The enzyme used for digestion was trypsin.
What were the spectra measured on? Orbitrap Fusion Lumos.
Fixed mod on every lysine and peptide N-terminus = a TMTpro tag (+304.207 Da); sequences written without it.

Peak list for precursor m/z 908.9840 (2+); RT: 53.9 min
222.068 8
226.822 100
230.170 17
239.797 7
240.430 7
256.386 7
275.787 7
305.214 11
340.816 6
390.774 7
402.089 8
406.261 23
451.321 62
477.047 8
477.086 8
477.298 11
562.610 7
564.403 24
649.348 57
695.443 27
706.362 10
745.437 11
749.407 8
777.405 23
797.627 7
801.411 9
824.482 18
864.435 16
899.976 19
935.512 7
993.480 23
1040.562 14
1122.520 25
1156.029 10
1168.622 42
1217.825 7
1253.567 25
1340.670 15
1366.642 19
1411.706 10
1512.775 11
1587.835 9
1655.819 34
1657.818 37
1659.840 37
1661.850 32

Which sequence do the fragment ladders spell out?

From precursor m/z 908.9840 and charge 2+, the neutral mass comes to 1815.953 Da.

y ladder (C-terminus first), start = water + proton (19.018):
y1 451.321: +432.303 = K(+304.21)
y2 564.403: +113.082 = L/I
y3 695.443: +131.040 = M
y4 824.482: +129.039 = E
y6 1040.562: +216.080 = a gap that could be C + L/I, or D + T, or E + S
y? 1168.622: +128.060 = a gap that could be Q, or A + G
y? 1340.670: +172.048 = a gap that could be D + G
y? 1411.706: +71.036 = A
Subtract the last y ion from the whole peptide (MH+): 405.25 = T with the terminal +304.21

Reading from the N-terminal end, the b series starts at a proton (1.007):
b1 406.261: +405.254 = T with the terminal +304.21
b2 477.298: +71.037 = A
b4 649.348: +172.050 = a gap that could be D + G
b5 706.362: +57.014 = G
b6 777.405: +71.043 = A
b7 864.435: +87.030 = S
b8 993.480: +129.045 = E
b9 1122.520: +129.040 = E
b10 1253.567: +131.047 = M
b11 1366.642: +113.075 = L/I
How far from the last b ion to MH+ minus water? 432.31 = K(+304.21)

Putting the steps together: TA<172.050>GASEEMLK. This is not a full sequence. Each L may be isoleucine.

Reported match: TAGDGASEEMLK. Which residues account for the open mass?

172.050 Da is GD, whose residues add up to 172.048.
Its calculated mass is 1815.953 Da, and the precursor gives 1815.953.

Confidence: 99%
Labelled peaks:
451.321 y1
564.403 y2
695.443 y3
824.482 y4
1040.562 y6
1168.622 y8
1340.670 y10
1411.706 y11
406.261 b1
477.298 b2
649.348 b4
706.362 b5
777.405 b6
864.435 b7
993.480 b8
1122.520 b9
1253.567 b10
1366.642 b11
935.512 y5-18
749.407 a6
899.976 prec-18(2+)
305.214 intact tag